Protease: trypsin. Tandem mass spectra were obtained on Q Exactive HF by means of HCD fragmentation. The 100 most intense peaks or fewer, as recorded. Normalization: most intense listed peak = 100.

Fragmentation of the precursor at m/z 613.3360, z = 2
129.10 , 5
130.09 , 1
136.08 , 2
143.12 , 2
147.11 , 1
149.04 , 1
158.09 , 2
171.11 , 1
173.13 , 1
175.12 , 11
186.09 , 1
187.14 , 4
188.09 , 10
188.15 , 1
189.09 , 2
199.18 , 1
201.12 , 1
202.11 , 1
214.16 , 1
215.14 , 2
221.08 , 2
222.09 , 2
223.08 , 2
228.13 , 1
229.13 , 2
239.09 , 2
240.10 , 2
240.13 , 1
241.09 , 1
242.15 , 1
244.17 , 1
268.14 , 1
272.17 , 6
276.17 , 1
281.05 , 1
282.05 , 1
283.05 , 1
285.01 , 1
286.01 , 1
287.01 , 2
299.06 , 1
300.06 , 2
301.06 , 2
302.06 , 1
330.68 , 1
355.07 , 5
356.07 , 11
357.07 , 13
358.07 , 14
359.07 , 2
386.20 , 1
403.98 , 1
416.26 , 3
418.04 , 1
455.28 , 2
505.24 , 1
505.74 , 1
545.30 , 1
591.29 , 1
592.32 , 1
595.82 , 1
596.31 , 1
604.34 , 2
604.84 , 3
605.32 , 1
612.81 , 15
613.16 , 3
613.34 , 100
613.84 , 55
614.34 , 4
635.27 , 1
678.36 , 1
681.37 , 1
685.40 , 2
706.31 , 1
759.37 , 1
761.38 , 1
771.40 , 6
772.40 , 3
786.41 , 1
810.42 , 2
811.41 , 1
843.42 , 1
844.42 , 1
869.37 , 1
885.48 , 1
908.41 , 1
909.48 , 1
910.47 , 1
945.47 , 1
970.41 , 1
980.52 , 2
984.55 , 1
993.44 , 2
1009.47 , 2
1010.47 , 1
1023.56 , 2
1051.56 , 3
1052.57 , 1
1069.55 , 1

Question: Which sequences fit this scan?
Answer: GLQRPEEVAAR (confidence 99%)

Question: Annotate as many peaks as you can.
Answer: p(2+) 613.34, p(2+) iso1 613.84, y1 175.12, y7 771.40, p(2+) iso2 614.34, b10 1051.56, y4 416.26, y7 iso1 772.40, a2 143.12, b7 810.42, y1-17 158.09, y2-17 229.13, b9 980.52, b4 455.28, p-18(2+) 604.34, a10 1023.56, b8 909.48, y8-17 910.47, b2 171.11, y5 545.30, b7 iso1 811.41, b6 681.37, internal-VAA 242.15, b10 iso1 1052.57, y7(2+) 386.20